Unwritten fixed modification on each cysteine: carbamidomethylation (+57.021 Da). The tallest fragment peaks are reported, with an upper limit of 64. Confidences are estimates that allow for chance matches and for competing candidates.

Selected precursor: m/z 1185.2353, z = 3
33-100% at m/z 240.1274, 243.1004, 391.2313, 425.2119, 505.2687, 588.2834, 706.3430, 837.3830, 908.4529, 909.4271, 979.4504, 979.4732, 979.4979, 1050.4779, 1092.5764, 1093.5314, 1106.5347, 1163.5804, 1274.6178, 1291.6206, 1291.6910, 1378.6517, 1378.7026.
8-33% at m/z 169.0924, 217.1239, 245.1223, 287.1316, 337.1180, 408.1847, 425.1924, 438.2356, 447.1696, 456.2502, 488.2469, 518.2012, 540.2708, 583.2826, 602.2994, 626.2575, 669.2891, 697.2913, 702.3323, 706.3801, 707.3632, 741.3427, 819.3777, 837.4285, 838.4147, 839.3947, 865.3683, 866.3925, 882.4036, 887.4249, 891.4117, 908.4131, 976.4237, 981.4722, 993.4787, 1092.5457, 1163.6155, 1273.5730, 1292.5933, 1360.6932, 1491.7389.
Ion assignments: 169.0924: internal-AP; 245.1223: internal-PF; 287.1316: internal-QAS; 391.2313: y3; 408.1847: b5-NH3; 425.2119: b5; 447.1696: internal-MSNN; 488.2469: y4-NH3; 505.2687: y4; 602.2994: y5-NH3; 706.3430: y6; 819.3777: y7-H2O; 837.3830: y7; 838.4147: y16-NH3^2; 882.4036: y17^2; 887.4249: b9; 891.4117: y8-NH3; 908.4131: y8; 979.4732: y9; 1050.4779: b10; 1092.5457: y10; 1093.5314: y10 M+1; 1163.5804: y11; 1273.5730: b12-H2O; 1274.6178: b12-NH3; 1291.6206: b12; 1360.6932: y13-H2O; 1378.7026: y13; 1491.7389: y14
Shortlist: {"NAPAAGQYNYQINQEQASNLSQALAAMSNNPFK": "90%"}
Chemical formula: C152H233N45O52S
Precursor error: +4.2 ppm
Cleavages seen: 15 of 32

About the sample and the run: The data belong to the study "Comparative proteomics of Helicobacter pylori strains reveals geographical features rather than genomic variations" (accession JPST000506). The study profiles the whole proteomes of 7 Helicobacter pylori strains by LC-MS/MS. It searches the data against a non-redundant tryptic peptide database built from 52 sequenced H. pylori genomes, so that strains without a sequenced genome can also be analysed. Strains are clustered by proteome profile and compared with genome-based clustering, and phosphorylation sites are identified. Conditions of this sample: organism: Helicobacter pylori. Enzyme used for proteolysis: trypsin.